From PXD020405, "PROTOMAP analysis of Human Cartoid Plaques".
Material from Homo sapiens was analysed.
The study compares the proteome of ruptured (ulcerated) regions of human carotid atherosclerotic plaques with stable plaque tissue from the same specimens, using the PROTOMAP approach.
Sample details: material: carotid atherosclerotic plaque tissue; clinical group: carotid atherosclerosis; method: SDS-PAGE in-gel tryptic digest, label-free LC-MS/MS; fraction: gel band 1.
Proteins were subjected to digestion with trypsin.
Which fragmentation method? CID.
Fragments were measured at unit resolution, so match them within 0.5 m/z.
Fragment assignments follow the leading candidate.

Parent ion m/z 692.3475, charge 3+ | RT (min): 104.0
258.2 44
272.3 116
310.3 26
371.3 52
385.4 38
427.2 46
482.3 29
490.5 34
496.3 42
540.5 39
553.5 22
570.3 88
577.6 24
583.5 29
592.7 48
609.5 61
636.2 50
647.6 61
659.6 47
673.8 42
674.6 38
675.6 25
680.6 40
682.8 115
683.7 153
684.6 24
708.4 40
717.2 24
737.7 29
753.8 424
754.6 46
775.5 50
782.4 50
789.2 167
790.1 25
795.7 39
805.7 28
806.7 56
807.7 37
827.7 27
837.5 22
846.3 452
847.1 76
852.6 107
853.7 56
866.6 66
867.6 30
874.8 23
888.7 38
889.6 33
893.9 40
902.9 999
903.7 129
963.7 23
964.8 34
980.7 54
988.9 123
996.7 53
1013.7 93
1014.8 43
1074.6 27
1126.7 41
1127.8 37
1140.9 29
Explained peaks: y_4 583.5 | y_6 +PD 795.7 | y_7 +G 852.6 | y_8 +Q 980.7 | y_9++ +V 540.5 | y_11++ +VD 647.6 | y_13++ +PD 753.8 | y_14++ +A 789.2 | y_15++ +N 846.3 | y_16++ +I 902.9 | y_17++ +D(cam) 988.9 | b_2 +VD(cam) 272.3 | b_3 +I 385.4 | b_5 +NA 570.3 | b_7 +PD 782.4 | b_9 +VD 996.7 | y_7 M+1 853.7
Top hit: VD(cam)INAPDVDVQGPDWHLK
Confidence: 0.80
Not ruled out: (cam)-VDINAPDVDVQGPDWHLK [0.10]
Protein: Neuroblast differentiation-associated protein AHNAK (AHNAK, Q09666) | Organism: Homo sapiens | Observed mass: 2074.021 Da